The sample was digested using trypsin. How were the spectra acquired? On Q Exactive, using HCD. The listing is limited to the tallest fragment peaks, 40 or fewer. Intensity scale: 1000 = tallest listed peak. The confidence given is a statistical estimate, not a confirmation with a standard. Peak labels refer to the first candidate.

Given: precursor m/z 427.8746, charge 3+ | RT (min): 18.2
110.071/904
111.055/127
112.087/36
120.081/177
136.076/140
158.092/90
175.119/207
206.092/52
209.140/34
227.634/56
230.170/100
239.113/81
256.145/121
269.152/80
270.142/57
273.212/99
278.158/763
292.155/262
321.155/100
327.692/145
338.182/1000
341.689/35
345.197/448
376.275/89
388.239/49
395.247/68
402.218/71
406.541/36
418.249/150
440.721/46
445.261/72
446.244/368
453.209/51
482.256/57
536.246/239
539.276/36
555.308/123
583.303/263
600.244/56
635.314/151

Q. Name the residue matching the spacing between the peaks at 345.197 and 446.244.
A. The distance between the peaks is 101.047, which fits the residue mass of threonine (T), 101.048.

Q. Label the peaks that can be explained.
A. 110.071 Imm-H, 112.087 Imm-R-17, 136.076 Imm-Y, 158.092 y1-17, 175.119 y1, 230.170 cleaved tag, 239.113 internal TH, 292.155 b3(2+), 321.155 y2-17, 338.182 y2, 341.689 b4(2+), 345.197 b1, 406.541 precursor-64(3+), 418.249 a2, 446.244 b2, 453.209 y3, 536.246 y4-64, 555.308 a3, 583.303 b3, 600.244 y4, 635.314 y5-64

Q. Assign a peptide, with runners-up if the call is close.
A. (+229.16)-DTHVM(+15.99)DYR (confident)